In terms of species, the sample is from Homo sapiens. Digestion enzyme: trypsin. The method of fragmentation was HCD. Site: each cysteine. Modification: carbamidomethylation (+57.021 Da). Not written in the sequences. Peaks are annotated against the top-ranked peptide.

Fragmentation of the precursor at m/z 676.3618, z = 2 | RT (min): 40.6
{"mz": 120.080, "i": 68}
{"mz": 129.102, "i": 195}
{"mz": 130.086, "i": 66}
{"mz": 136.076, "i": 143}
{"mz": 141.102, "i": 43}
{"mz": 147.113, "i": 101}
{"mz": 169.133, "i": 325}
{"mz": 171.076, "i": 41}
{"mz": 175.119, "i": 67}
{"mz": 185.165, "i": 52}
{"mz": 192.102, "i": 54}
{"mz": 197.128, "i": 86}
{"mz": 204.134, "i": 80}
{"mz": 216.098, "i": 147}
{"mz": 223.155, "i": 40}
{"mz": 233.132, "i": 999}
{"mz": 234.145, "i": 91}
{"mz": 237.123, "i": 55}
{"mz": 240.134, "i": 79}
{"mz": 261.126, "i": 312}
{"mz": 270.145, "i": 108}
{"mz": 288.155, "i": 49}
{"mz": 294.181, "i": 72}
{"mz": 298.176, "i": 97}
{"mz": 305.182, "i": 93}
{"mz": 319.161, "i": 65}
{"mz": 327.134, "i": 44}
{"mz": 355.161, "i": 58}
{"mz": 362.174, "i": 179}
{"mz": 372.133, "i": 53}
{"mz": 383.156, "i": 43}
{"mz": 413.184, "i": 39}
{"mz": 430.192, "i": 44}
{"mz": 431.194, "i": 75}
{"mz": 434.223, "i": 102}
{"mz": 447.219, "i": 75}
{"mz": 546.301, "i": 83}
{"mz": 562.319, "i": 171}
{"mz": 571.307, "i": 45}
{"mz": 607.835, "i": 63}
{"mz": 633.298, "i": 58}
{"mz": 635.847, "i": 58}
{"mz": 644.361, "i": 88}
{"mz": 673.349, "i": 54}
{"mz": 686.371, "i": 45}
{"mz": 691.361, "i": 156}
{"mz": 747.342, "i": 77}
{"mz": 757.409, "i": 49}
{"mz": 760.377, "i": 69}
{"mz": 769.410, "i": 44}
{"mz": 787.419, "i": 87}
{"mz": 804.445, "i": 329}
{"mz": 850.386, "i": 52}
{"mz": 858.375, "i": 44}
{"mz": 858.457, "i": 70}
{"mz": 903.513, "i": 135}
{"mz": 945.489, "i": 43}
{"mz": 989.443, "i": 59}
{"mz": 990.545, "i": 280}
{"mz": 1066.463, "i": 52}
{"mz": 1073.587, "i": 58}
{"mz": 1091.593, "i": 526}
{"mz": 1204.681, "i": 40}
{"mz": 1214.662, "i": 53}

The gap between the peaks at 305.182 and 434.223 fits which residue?
It works out to 129.041, which fits glutamate (E) (residue mass 129.043).

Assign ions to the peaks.
y1 (147.113) | y2 (234.145) | y3 (305.182) | y4 (434.223) | y5 (562.319) | y6 (691.361) | y7 (804.445) | y8 (903.513) | y9 (990.545) | y10 (1091.593) | y10^2 (546.301) | y11 (1204.681) | b2 (261.126) | b3 (362.174) | y1-H2O (129.102) | y1-NH3 (130.086) | y3-NH3 (288.155) | y6-H2O (673.349) | y7-NH3 (787.419) | y10-H2O (1073.587) | b2-CH4SO (197.128) | b3-CH4SO (298.176) | b4-H2O (431.194) | a2 (233.132) | p-CH4SO^2 (644.361)

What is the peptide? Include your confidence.
M[Oxidation]ITSVLEKEASK
Reliability: 0.99

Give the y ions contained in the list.
y1, y2, y3, y4, y5, y6, y7, y8, y9, y10 and y11.

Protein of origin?
Peroxisomal bifunctional enzyme (EHHADH, Q08426), residues 339 to 350.

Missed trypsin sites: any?
Number missed: 1, directly after K8.